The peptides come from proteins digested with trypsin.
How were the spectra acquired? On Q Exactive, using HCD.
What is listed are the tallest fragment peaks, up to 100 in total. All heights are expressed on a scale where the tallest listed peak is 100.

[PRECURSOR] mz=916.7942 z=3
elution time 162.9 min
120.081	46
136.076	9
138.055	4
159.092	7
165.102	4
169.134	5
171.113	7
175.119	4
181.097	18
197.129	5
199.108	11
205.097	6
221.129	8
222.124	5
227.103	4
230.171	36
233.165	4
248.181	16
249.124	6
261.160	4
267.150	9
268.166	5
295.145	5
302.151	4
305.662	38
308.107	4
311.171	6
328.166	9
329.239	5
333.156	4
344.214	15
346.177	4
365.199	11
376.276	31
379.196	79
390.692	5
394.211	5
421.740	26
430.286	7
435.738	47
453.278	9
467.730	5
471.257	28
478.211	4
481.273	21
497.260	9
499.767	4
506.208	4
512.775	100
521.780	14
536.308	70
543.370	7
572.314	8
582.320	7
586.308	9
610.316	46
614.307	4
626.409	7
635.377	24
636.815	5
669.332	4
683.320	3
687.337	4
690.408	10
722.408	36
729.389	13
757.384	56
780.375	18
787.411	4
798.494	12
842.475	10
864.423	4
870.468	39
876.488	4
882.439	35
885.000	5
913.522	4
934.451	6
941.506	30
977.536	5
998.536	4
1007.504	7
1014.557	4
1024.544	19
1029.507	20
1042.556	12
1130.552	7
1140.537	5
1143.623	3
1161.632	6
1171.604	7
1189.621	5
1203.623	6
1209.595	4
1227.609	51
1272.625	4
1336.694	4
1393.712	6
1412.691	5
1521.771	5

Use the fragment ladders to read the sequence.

The precursor ion at m/z 916.7942 carries charge 3+, so its neutral mass is 2747.361 Da.

y ions read from the C-terminal end; the starting point is water plus a proton (19.018):
y1 376.276: +357.258 = K(+229.16)
y2 536.308: +160.032 = C(+57.02)
y3 635.377: +99.069 = V
y4 722.408: +87.031 = S
y5 882.439: +160.031 = C(+57.02)
y6 1029.507: +147.068 = F
y7 1130.552: +101.045 = T
y8 1227.609: +97.057 = P
y10 1412.691: +185.082 = a gap that could be A + N, or G + Q
The whole peptide (MH+) lies 1335.68 above the last y ion, matching a stretch of undetermined residues

b series, N-terminal residue first, counted from a proton (1.007):
b1 344.214: +343.207 = N with the terminal +229.16
b2 481.273: +137.059 = H
b3 610.316: +129.043 = E
b4 757.384: +147.068 = F
b5 870.468: +113.084 = L/I
b6 941.506: +71.038 = A
b7 1042.556: +101.050 = T
b8 1189.621: +147.065 = F
b9 1336.694: +147.073 = F
b10 1393.712: +57.018 = G
b11 1521.771: +128.059 = Q

So the match is (tmt)-NHEFIATFFGQPTFC(cam)SVC(cam)K(tmt), and its mass works out to 2747.361 Da. Caveat: nothing in these steps tells L from I.

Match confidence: very high, 99%
Fragment matches: 120.081: immonium F; 171.113: int(PT-CO); 181.097: int(PT-H2O); 199.108: int(PT); 205.097: int(FG); 221.129: int(TF-CO); 230.171: whole tag; 233.165: int(FI-CO); 249.124: int(TF); 261.160: int(FI); 267.150: int(FF-CO); 295.145: int(FF); 305.662: b3 2+; 308.107: int(FC(cam)); 328.166: int(PTF-H2O); 333.156: int(FGQ); 344.214: b1; 346.177: int(PTF); 376.276: y1; 379.196: b4 2+; 435.738: b5 2+; 453.278: a2; 471.257: b6 2+; 481.273: b2; 506.208: int(PTFC(cam)); 512.775: b7-H2O 2+; 521.780: b7 2+; 536.308: y2; 582.320: a3; 586.308: b8-H2O 2+; 610.316: b3; 614.307: y8 2+; 635.377: y3; 669.332: y9-H2O 2+; 722.408: y4; 729.389: a4; 757.384: b4; 842.475: a5; 864.423: y5-H2O; 870.468: b5; 882.439: y5; 941.506: b6; 1014.557: a7; 1024.544: b7-H2O; 1029.507: y6; 1042.556: b7; 1130.552: y7; 1161.632: a8; 1171.604: b8-H2O; 1189.621: b8; 1209.595: y8-H2O; 1227.609: y8; 1336.694: b9; 1393.712: b10; 1412.691: y10; 1521.771: b11